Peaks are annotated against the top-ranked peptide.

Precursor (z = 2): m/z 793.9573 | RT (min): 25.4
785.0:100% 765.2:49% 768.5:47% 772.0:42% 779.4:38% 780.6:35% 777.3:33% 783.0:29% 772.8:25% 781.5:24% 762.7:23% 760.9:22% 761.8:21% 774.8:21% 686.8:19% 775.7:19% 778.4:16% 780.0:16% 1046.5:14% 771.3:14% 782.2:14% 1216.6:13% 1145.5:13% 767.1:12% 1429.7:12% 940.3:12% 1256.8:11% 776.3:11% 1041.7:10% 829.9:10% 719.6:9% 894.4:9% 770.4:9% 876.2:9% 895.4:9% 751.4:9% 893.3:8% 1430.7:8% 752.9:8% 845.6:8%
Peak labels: parent-H2O²⁺ at 785.0, y10 at 1041.7, b8 at 1046.5, b9 at 1145.5, b10 at 1216.6
First choice: [TMT6plex]-TNTTASAK[Acetyl]VAPVR (confidence 0.99)
Precursor error: +0.6 ppm
Intensity explained: 19%
Bond coverage: 4 of 12
From protein: Treacle protein (TCOF1, Q13428)
Residues: 648-660
Species: Homo sapiens
Residues the ladder does not order: T1-T3, T4-K8, P11-R13

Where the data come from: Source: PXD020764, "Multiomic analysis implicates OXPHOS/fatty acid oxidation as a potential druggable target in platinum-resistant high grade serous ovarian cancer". The specimen is from Homo sapiens. Sample conditions: material: cells; health: high grade serous ovarian cancer; extract: acetyl-lysine peptide enrichment (acetylome); multiplexed conditions: cell line pairs (platinum-sensitive and resistant), carboplatin 8 h, 24 h or vehicle, plus bridge channel. Digestion: trypsin. Instrument and fragmentation method: Orbitrap Fusion, CID. MS2 resolution: low (0.5 m/z tolerance).